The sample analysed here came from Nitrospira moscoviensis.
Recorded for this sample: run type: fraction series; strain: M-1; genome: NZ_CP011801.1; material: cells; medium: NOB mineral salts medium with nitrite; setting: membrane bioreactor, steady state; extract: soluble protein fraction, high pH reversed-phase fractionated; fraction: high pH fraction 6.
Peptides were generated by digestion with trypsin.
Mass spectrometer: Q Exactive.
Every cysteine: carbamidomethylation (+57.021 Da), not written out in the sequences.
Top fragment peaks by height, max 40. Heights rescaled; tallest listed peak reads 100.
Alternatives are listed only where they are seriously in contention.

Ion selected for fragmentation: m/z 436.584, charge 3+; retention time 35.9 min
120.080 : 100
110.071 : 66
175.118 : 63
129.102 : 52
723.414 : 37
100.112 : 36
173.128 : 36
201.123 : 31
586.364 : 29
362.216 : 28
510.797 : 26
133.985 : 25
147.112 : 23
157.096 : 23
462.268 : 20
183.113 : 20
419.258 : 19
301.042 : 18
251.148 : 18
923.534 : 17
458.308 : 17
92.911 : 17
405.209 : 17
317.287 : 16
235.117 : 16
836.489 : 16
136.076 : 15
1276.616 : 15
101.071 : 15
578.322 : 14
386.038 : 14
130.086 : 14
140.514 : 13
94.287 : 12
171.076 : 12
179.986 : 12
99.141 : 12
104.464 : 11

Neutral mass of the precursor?
Using (m/z − 1.00728) × 3, the mass is 1306.730 Da.

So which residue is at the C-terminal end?
Arginine (R).

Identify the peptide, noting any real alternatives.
{"LSSPSLHQALVR": "99%"}

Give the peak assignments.
y1 +R at 175.118, y4 +ALV at 458.308, y5 +Q at 586.364, y6 +H at 723.414, y6^2 at 362.216, y7 +L at 836.489, y8 +S at 923.534, y8^2 at 462.268, y9^2 +P at 510.797, b2 +LS at 201.123, b2-H2O at 183.113, a2 at 173.128, int LH at 251.148, imm. Q at 101.071, imm. H at 110.071

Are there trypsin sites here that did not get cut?
No site was missed.